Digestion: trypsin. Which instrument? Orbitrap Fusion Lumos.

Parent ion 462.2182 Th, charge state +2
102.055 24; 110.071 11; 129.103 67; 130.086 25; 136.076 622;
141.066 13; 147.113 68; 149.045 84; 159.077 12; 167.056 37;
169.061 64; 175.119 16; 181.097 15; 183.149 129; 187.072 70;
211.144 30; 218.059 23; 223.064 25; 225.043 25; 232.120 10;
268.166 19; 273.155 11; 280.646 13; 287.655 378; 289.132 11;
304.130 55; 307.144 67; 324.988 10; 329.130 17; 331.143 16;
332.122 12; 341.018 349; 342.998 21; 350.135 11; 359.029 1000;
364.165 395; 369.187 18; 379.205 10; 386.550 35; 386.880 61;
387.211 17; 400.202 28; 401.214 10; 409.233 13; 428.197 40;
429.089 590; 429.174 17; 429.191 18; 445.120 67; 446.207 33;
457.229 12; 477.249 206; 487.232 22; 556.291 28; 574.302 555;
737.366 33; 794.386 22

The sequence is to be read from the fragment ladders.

Taking the precursor at m/z 462.2182 with its charge of 2+, we get a neutral mass of 922.422 Da.

Starting from water plus a proton (19.018), the y series reads from the C-terminus:
y1 147.113: +128.095 = K
y2 307.144: +160.031 = C(+57.02)
y3 364.165: +57.021 = G
y4 477.249: +113.084 = L/I
y5 574.302: +97.053 = P
y6 737.366: +163.064 = Y
y7 794.386: +57.020 = G
Mass difference, last y ion to MH+: 129.04 = E

b ladder as read from the N-terminus, with a proton (1.007) as the base:
b ion 187.072: +186.065 = possibly W, or A + D, or E + G (order not shown)
b ion 350.135: +163.063 = Y

The sequence assigned to this spectrum is EGYPIGC[+57.0215]K, and its computed mass is 922.422 Da. The masses do not tell L from I, so that choice is not read from the ladders.

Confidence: near certain, 99%
What each peak is: 102.055 a1; 129.103 y1-H2O; 130.086 y1-NH3; 136.076 Imm-Y; 147.113 y1; 159.077 a2; 169.061 b2-H2O; 183.149 int. PI-CO; 187.072 b2; 211.144 int. PI; 218.059 int. GC[+57.0215]; 268.166 int. PIG; 287.655 y5^2; 289.132 y2-H2O; 307.144 y2; 331.143 int. IGC[+57.0215]; 332.122 b3-H2O; 350.135 b3; 364.165 y3; 369.187 y6^2; 428.197 int. PIGC[+57.0215]; 429.174 b4-H2O; 477.249 y4; 574.302 y5; 737.366 y6; 794.386 y7